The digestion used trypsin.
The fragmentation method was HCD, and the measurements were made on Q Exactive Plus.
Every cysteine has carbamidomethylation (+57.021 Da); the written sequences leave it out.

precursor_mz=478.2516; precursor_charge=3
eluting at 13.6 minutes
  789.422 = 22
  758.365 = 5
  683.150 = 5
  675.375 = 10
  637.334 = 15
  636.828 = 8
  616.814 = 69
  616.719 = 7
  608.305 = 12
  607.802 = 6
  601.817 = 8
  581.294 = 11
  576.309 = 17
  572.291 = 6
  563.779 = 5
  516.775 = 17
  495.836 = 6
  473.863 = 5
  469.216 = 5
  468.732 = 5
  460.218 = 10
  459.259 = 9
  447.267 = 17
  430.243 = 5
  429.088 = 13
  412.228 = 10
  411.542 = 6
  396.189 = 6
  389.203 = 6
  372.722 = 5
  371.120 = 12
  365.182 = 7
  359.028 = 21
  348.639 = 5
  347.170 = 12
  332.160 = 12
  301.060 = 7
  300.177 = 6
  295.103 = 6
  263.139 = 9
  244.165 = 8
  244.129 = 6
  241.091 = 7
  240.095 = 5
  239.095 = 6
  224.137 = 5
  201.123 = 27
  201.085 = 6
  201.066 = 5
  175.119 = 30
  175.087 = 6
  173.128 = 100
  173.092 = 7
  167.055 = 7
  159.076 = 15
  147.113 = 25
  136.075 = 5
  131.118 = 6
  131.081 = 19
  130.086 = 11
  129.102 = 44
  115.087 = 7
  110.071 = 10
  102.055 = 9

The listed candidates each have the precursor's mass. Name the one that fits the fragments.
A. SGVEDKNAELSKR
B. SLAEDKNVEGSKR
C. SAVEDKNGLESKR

Candidate B: SLAEDKNVEGSKR. How many b and y ions does each candidate match? 2 for A, 12 for B and 2 for C.

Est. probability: 0.99
Explained peaks: a(2) at 173.128 | y(11)++ at 616.814 | y(1) at 175.119 | b(2) at 201.123 | y(7) at 789.422 | y(9)++ at 516.775 | y(5) at 576.309 | y(4) at 447.267 | y(11)-NH3++ at 608.305 | y(10)++ at 581.294 | y(6) at 675.375 | y(8)++ at 459.259 | Imm-E at 102.055 | a(3) at 244.165 | internal AE-CO at 173.092 | y(11)+++ at 411.542 | y(10)-H2O++ at 572.291 | internal AE at 201.085 | y(11)-H2O++ at 607.802 | internal DK at 244.129 | y(4)-NH3 at 430.243 | b(7) at 758.365 | y(4)++ at 224.137